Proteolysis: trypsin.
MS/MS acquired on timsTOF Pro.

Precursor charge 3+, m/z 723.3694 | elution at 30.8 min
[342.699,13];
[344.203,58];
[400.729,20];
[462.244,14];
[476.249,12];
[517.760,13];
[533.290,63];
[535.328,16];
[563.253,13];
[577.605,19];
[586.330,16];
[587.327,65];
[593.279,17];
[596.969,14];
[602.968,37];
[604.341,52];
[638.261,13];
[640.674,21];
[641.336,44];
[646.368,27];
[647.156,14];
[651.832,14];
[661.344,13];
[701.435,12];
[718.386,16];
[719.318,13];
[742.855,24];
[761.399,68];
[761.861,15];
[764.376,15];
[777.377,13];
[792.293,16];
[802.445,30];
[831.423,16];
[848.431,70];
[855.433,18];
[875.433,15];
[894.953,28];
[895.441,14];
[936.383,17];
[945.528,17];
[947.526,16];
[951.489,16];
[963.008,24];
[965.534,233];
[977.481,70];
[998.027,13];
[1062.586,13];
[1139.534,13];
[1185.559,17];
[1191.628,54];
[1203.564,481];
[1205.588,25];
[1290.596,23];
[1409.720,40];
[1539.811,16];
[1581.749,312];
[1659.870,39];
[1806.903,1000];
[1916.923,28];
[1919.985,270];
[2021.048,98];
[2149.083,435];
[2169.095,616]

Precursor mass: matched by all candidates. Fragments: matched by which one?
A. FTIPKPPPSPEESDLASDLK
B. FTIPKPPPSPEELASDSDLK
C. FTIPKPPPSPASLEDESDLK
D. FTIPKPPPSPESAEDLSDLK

A.

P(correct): 99%
Identified fragments: [(342.699, "b6++"), (462.244, "y4+"), (476.249, "int(PPPSP)"), (533.290, "y5+"), (587.327, "b11-H2O++"), (593.279, "y11-H2O++"), (602.968, "y17+++"), (604.341, "int(PKPPPS)"), (646.368, "y6+"), (651.832, "b12-H2O++"), (742.855, "y14++"), (761.399, "y7+"), (761.861, "b14++"), (848.431, "y8+"), (855.433, "y16++"), (894.953, "y17-H2O++"), (895.441, "y17-NH3++"), (947.526, "b9-H2O+"), (951.489, "y18-H2O++"), (965.534, "b9+"), (977.481, "y9+"), (1062.586, "b10+"), (1185.559, "y11-H2O+"), (1191.628, "b11+"), (1203.564, "y11+"), (1290.596, "y12+"), (1581.749, "y15+"), (1806.903, "y17+"), (1919.985, "y18+"), (2021.048, "y19+")]